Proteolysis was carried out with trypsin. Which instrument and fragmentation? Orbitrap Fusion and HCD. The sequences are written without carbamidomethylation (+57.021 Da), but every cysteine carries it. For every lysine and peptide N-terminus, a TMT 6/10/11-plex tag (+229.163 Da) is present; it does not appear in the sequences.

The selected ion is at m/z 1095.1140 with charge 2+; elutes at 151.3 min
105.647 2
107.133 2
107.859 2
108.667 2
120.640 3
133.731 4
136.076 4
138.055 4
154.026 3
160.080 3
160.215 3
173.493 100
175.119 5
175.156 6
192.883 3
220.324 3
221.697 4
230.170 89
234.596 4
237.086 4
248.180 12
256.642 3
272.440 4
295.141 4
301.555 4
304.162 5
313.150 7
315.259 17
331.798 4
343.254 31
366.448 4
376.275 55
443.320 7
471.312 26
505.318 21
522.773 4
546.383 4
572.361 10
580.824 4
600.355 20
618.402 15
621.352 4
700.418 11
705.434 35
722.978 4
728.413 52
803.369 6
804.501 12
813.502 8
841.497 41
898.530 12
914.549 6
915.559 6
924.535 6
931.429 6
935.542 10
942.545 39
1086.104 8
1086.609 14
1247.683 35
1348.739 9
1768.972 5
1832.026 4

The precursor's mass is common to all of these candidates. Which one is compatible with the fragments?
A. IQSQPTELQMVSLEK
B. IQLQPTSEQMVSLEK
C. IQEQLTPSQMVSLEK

C - IQEQLTPSQMVSLEK.

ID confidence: 99%
Marked peaks: {"cleaved tag": 230.170, "internal PSQ-H2O": 295.141, "internal PSQ": 313.150, "a1": 315.259, "b1": 343.254, "y1": 376.275, "a2": 443.320, "b2": 471.312, "y2": 505.318, "a3": 572.361, "b3": 600.355, "y3": 618.402, "a4": 700.418, "y4": 705.434, "b4": 728.413, "y5": 804.501, "a5": 813.502, "b5": 841.497, "a6": 914.549, "a6 isotope": 915.559, "b6-H2O": 924.535, "y6": 935.542, "b6": 942.545, "precursor-H2O²⁺": 1086.104, "precursor-NH3²⁺": 1086.609, "y9": 1247.683, "y10": 1348.739}